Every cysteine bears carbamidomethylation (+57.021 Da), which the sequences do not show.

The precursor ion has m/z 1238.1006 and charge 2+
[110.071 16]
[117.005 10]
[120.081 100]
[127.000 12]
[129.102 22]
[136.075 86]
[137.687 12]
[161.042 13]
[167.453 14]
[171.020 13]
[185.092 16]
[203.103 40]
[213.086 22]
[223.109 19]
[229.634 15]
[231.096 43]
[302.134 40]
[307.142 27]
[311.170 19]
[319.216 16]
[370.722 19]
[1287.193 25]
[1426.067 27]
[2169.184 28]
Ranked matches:
1. TEAAFSYYEFLLHVQQQICK (weak, 60%)
2. something unlisted (weak, 40%)
Observed mass: 2474.187 Da
Assigned peaks:
120.08 → immonium F
136.08 → immonium Y
231.10 → b2
203.10 → a2
302.13 → b3
307.14 → y2
129.10 → y1-H2O
213.09 → b2-H2O
110.07 → immonium H

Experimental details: In terms of species, the sample is from Homo sapiens. The sample: strain: HEK293T; material: cells; genotype: control shRNA; extract: anti-FLAG immunoprecipitation. The protease here was trypsin. Note that the data were acquired on Q Exactive with HCD fragmentation.